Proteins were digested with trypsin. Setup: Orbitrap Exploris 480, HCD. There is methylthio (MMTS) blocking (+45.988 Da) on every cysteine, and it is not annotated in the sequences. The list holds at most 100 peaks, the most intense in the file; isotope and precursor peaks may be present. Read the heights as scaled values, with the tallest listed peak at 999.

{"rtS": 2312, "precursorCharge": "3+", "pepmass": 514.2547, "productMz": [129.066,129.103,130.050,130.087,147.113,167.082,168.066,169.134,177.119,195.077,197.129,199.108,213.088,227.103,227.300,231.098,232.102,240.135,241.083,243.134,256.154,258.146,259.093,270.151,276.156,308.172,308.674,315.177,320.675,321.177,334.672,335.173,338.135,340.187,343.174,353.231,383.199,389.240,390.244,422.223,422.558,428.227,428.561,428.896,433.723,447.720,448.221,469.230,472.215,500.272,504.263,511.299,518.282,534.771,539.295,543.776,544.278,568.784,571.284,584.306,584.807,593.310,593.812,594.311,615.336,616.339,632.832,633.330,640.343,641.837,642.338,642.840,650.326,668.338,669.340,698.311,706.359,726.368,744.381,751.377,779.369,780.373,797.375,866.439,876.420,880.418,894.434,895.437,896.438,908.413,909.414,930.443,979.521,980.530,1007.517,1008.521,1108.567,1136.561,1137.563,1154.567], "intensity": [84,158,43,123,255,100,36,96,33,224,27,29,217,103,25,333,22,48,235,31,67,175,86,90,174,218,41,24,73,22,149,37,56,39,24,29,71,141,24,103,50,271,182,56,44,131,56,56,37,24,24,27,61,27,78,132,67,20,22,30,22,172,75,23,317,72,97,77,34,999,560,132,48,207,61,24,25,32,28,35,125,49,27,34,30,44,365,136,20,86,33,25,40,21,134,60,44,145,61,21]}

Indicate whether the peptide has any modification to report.
No, nothing to report.

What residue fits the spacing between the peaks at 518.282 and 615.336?
Observed 97.054, residue mass 97.053, matched to proline (P).

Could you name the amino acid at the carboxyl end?
Lysine [K].

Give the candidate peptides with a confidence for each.
1. EEPVRGEEPEIEK: 99%

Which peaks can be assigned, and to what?
129.103 y1-H2O, 130.087 y1-NH3, 147.113 y1, 169.134 internal PV-CO, 197.129 internal PV, 199.108 internal EP-CO, 227.103 internal EP, 231.098 a2, 232.102 a2 M+1, 241.083 b2-H2O, 243.134 internal EI, 258.146 y2-H2O, 259.093 b2, 276.156 y2, 308.172 y5++, 308.674 y5++ M+1, 334.672 b6++, 335.173 b6++ M+1, 338.135 b3-H2O, 340.187 internal PEI, 343.174 internal RGE, 353.231 internal PVR, 389.240 y3, 390.244 y3 M+1, 428.227 y11+++, 428.561 y11+++ M+1, 428.896 y11+++ M+2, 469.230 internal EPEI, 472.215 internal RGEE, 500.272 y4-H2O, 518.282 y4, 534.771 y9-H2O++, 539.295 internal PVRGE, 543.776 y9++, 544.278 y9++ M+1, 584.306 y10-H2O++, 584.807 y10-H2O++ M+1, 593.310 y10++, 593.812 y10++ M+1, 594.311 y10++ M+2, 615.336 y5, 616.339 y5 M+1, 632.832 y11-H2O++, 633.330 y11-H2O++ M+1, 640.343 a6, 641.837 y11++, 642.338 y11++ M+1, 642.840 y11++ M+2, 650.326 b6-H2O, 668.338 b6, 669.340 b6 M+1, 706.359 y12++, 726.368 y6-H2O, 744.381 y6, 779.369 b7-H2O, 780.373 b7-H2O M+1, 797.375 b7, 908.413 b8-H2O, 909.414 b8-H2O M+1, 930.443 y8